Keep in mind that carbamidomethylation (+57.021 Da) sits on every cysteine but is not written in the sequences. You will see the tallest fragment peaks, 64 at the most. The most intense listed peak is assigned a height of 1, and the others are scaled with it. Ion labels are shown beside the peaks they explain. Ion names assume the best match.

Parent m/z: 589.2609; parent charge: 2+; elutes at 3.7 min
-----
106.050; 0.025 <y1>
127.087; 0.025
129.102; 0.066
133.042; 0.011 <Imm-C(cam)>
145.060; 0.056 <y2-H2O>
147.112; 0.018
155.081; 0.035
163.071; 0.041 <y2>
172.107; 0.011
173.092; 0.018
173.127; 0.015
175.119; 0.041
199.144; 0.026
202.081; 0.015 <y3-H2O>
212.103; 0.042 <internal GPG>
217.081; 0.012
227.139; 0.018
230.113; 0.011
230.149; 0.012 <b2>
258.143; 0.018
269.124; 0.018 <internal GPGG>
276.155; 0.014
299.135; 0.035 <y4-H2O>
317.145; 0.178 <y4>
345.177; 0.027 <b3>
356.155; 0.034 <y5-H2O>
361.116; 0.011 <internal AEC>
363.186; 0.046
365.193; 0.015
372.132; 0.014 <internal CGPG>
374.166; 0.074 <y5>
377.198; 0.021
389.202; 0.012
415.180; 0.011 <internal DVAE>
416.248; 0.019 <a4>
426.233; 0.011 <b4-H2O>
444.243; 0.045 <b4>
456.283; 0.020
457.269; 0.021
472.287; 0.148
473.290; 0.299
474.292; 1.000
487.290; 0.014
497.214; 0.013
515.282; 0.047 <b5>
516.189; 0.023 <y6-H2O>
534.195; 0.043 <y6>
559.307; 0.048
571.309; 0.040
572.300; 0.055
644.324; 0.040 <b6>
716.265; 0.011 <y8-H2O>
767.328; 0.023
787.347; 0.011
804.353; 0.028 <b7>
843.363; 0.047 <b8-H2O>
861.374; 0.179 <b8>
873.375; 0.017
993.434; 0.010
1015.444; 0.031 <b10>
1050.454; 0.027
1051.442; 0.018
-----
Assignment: KTDVAECGPGGS - 0.99
Mods: only the fixed ones | Formula: C46H76N14O20S | Calculated mass: 1176.5081 Da | Bonds covered: 9 of 11 | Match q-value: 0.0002 | Neutral mass: 1176.507 Da | Residues the ladder does not order: K1-T2, P9-G10

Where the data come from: Digested with trypsin. For these measurements the instrument was Orbitrap Fusion Lumos.